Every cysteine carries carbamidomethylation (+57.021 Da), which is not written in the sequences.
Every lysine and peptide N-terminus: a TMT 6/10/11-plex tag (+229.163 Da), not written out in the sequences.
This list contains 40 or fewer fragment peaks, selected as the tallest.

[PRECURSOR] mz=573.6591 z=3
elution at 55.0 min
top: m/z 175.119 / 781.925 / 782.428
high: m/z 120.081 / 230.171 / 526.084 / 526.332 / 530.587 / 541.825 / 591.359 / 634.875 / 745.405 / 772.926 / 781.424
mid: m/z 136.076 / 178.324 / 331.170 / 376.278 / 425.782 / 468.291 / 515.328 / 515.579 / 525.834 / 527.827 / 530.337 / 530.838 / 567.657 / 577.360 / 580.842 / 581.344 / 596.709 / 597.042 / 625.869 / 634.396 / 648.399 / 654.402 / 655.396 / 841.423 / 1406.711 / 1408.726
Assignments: [(175.12, "y(1)"), (841.42, "y(7)"), (468.29, "b(5)++"), (541.83, "b(6)++"), (591.36, "b(7)++"), (634.88, "b(8)++"), (772.93, "b(10)++"), (625.87, "b(8)-H2O++"), (567.66, "prec-H2O+++"), (120.08, "imm. F"), (230.17, "cleaved tag")]
Peptide matches: {"SKGFGFVSFER": "99%"}
Monoisotopic mass: 1717.9557 Da | Error: -0.2 ppm | Matched intensity: 33% | Cleavages seen: 6 of 10 | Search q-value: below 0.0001

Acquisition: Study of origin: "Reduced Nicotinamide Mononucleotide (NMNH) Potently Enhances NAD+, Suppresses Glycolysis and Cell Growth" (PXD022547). The sample was sourced from Homo sapiens. Sample conditions: material: cultured cells. The proteins had been digested by trypsin. Acquisition details: instrument Orbitrap Fusion Lumos, fragmentation HCD.